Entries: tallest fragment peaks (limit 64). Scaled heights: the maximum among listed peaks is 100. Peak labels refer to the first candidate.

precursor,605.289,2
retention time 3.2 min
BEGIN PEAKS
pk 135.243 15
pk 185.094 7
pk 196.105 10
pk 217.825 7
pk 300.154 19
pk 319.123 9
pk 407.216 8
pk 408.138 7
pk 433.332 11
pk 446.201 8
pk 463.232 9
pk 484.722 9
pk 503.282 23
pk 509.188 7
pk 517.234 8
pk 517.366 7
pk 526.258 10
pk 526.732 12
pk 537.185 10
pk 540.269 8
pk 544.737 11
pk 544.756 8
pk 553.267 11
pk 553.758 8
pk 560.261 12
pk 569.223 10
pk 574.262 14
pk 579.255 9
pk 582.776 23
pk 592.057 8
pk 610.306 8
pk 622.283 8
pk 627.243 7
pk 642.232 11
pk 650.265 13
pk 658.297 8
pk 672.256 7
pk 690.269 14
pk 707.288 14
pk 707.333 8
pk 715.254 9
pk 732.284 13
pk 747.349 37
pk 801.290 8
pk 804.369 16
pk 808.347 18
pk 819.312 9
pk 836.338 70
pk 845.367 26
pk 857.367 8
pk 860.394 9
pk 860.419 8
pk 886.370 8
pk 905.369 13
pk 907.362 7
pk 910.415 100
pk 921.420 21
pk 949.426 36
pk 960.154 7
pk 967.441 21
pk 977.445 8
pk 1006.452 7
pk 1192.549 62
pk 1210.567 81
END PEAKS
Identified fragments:
503.28,y4
747.35,y6
910.42,y7
463.23,b3
707.29,b5
836.34,b6
949.43,b7
446.20,b3-NH3
574.26,b4-H2O
690.27,b5-NH3
819.31,b6-NH3
808.35,a6
408.14,int. YED
537.19,int. YEDE
Candidate peptides:
1) (cam)-NKYEDEINK, probability 0.45
2) NK(cam)YEDEINK, probability 0.05
Observed mass: 1208.563 Da

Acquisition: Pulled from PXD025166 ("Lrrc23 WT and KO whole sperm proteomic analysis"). The sample is from Mus musculus. The study asks how loss of LRRC23, a protein needed to stabilise the sperm axoneme, changes the sperm proteome. Whole sperm from Lrrc23 wild-type and knockout mice were compared by label-free proteomics, one run per genotype. Conditions of this sample: material: sperm; genotype: Lrrc23 knockout; extract: urea lysate, trypsin digest. Digestion of the proteins employed trypsin. MS used: timsTOF Pro.